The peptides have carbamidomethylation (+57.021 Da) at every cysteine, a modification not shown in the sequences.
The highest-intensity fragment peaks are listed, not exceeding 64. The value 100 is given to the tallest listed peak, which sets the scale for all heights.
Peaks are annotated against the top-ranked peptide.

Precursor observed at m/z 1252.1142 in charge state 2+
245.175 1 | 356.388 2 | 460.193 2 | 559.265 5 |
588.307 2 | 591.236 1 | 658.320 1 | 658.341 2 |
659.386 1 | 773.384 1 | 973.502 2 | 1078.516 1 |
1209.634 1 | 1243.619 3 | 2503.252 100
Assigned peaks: b4 at 460.193, b5 at 559.265, b6 at 658.320, precursor-NH3++ at 1243.619
Top candidate: (ac)-AMSQVVNTYPLSNYSFGTKEPK
Estimated probability: 60%
Next best: -

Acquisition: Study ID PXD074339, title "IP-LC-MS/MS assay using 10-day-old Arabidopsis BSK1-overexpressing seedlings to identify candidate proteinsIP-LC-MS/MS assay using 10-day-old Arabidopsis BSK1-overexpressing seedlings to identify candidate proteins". Organism of origin: Arabidopsis thaliana. Recorded for this sample: material: seedlings; time: 10 days; extract: anti-GFP immunoprecipitation. Proteolytic enzyme: trypsin. The measurements used timsTOF Pro as the mass spectrometer and CID for fragmentation.